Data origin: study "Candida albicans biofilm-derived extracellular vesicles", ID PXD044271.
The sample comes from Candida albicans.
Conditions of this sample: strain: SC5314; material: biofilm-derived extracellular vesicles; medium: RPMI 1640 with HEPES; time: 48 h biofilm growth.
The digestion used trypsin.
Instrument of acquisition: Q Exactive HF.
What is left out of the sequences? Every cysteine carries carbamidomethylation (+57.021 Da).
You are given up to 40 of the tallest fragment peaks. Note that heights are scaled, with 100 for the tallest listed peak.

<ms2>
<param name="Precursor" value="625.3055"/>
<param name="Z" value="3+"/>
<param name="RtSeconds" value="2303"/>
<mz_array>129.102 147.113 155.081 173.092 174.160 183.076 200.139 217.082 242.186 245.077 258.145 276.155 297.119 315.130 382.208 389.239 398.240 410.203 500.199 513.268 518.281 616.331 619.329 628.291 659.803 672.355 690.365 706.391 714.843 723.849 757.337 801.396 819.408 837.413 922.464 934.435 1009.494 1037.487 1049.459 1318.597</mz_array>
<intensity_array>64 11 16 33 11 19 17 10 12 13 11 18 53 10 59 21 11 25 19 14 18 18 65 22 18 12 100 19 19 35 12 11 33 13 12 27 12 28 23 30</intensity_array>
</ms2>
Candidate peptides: {"EANIKPATDDEATEIEK": "near certain, 99%"}
Modifications: none
Molecular formula: C78H128N20O33
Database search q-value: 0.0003
Order taken from the database: E1-A2, P6-T8
Ions assigned: {"129.102": "y_1-H2O", "147.113": "y_1", "173.092": "a_2", "183.076": "b_2-H2O", "217.082": "int. TD", "242.186": "int. IK", "245.077": "int. DE", "258.145": "y_2-H2O", "276.155": "y_2", "297.119": "b_3-H2O", "315.130": "b_3", "389.239": "y_3", "398.240": "int. KPAT", "410.203": "y_7²⁺", "500.199": "int. PATDD", "518.281": "y_4", "619.329": "y_5", "628.291": "b_12²⁺", "659.803": "y_12²⁺", "672.355": "y_6-H2O", "690.365": "y_6", "706.391": "b_7-H2O", "714.843": "y_13-H2O²⁺", "723.849": "y_13²⁺", "801.396": "y_7-H2O", "819.408": "y_7", "837.413": "y_15²⁺", "922.464": "b_9-H2O", "934.435": "y_8", "1037.487": "b_10-H2O", "1049.459": "y_9", "1318.597": "y_12"}